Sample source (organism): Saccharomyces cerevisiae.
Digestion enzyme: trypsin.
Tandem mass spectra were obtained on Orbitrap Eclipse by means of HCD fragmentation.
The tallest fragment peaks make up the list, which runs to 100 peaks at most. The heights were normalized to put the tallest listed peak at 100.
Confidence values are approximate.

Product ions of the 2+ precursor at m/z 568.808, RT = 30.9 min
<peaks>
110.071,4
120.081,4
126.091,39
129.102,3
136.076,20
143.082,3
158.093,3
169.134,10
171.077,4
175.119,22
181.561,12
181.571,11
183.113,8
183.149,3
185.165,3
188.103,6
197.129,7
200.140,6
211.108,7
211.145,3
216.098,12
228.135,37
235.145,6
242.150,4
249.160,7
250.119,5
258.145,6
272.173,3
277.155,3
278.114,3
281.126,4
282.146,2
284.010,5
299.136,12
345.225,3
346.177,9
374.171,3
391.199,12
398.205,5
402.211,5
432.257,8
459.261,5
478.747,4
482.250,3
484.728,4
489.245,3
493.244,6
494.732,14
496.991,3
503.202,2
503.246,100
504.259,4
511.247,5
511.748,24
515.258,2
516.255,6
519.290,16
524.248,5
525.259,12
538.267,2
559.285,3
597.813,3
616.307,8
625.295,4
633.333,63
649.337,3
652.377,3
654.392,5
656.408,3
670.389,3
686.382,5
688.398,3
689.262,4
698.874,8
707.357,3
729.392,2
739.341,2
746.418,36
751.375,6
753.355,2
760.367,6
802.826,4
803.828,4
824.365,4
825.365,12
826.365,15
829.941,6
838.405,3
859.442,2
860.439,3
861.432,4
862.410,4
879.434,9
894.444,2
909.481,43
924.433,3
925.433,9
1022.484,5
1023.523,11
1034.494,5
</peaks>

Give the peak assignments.
633.333 = y(5)+, 909.481 = y(7)+, 126.091 = immonium K(ac)-NH3, 228.135 = b(2)+, 746.418 = y(6)+, 175.119 = y(1)+, 136.076 = immonium Y, 519.290 = y(4)+, 391.199 = b(3)+, 1023.523 = y(8)+, 432.257 = y(3)+, 616.307 = y(5)-NH3+, 211.108 = b(2)-NH3+, 200.140 = a(2)+, 374.171 = b(3)-NH3+, 345.225 = y(2)+, 158.093 = y(1)-NH3+, 729.392 = y(6)-NH3+

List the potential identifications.
LNYLNSSK[Acetyl]R, 99%

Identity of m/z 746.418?
The peak at m/z 746.418 belongs to y(6)+, i.e. the last 6 residues (LNSSKR), charge 1+.

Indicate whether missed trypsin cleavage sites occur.
Zero.

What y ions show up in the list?
y1, y2, y3, y4, y5, y6, y7 and y8.